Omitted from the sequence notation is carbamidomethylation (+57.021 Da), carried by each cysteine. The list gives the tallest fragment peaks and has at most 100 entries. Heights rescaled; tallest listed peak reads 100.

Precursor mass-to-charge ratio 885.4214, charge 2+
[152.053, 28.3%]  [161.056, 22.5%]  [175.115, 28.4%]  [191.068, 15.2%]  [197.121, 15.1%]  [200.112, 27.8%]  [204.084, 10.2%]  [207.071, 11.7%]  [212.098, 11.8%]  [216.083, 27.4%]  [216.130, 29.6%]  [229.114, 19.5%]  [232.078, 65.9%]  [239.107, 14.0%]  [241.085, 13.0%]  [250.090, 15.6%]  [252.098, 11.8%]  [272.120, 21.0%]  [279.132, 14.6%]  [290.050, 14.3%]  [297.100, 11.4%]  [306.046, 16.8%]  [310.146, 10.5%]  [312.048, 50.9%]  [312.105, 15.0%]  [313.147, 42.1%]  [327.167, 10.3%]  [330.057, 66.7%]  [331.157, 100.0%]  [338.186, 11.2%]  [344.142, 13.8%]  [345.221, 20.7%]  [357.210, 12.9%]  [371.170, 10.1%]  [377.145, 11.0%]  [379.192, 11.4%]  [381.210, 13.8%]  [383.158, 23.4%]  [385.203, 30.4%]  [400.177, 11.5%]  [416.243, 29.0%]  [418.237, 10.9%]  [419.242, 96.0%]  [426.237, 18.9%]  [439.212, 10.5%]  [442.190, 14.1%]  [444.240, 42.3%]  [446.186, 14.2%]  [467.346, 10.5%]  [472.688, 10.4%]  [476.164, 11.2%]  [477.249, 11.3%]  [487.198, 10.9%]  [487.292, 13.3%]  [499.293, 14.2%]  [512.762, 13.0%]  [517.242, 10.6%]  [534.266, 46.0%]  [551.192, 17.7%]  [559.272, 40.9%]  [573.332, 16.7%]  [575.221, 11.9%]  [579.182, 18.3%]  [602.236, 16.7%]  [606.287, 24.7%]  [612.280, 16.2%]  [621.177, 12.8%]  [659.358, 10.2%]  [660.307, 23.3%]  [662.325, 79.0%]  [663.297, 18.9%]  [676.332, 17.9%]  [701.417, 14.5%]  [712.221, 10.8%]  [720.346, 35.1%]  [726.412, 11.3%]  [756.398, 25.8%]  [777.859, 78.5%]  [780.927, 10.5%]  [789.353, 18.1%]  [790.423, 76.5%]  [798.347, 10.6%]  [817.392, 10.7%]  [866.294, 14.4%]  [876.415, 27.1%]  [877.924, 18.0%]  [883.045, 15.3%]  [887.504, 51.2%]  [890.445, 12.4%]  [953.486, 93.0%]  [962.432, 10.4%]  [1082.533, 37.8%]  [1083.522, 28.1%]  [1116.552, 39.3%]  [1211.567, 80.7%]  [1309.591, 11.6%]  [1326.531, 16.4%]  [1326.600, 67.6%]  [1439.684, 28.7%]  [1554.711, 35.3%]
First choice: SKDLDEEYKQDLMR
How sure: firm
Modifications: none; Monoisotopic mass: 1768.8302 Da; Bond coverage: 10 of 13; Observed mass: 1768.828 Da; Stretches of unproven order: S1-K2, L12-R14
Peak annotations: 216.130 [b2], 313.147 [b3-H2O], 331.157 [b3], 344.142 [int(DLD)], 357.210 [int(KDL)], 400.177 [b7-H2O++], 419.242 [y3], 426.237 [b4-H2O], 444.240 [b4], 477.249 [y7++], 517.242 [y4-NH3], 534.266 [y4], 559.272 [b5], 606.287 [y9++], 662.325 [y5], 720.346 [y11++], 777.859 [y12++], 789.353 [b13-H2O++], 790.423 [y6], 876.415 [precursor-H2O++], 953.486 [y7], 1082.533 [y8], 1211.567 [y9], 1309.591 [y10-NH3], 1326.600 [y10], 1439.684 [y11], 1554.711 [y12]

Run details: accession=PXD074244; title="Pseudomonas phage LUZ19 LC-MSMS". Source organism: Pseudomonas phage LUZ19. SDT buffer lysis (SDS, DTT, 95°C), FASP trypsin digestion; nanoLC on Acclaim PepMap C18 (100 min gradient) with Impact II QTOF, CaptiveSpray nanoBooster, data-dependent CID MS/MS. The proteins had been digested by trypsin. Spectrometer: impact II.